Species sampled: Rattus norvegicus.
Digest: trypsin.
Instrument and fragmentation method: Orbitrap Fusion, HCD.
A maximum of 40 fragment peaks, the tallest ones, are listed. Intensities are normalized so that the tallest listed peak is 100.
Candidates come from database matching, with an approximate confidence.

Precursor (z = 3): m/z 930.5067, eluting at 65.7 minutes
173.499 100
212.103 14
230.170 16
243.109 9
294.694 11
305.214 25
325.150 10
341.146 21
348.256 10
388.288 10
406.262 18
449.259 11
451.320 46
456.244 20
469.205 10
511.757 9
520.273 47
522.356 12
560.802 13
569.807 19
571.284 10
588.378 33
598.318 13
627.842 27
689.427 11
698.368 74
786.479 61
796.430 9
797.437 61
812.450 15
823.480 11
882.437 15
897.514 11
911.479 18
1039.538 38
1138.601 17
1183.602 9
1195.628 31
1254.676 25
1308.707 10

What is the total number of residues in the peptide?
Length: 19 residues.

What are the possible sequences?
- [TMTpro]-TYEVNQVGILNPNEQPTHK[TMTpro] (prob. 0.99)

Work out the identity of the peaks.
212.103 internal NP
243.109 internal NQ
294.694 y2²⁺
305.214 cleaved tag
341.146 internal PNE
406.262 b1
449.259 y5-NH3²⁺
451.320 y1
469.205 internal PNEQ
588.378 y2
627.842 y8²⁺
689.427 y3
698.368 b3
786.479 y4
797.437 b4
897.514 y5-NH3
911.479 b5
1039.538 b6
1138.601 b7
1195.628 b8
1254.676 y8
1308.707 b9

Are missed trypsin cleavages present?
The peptide contains none.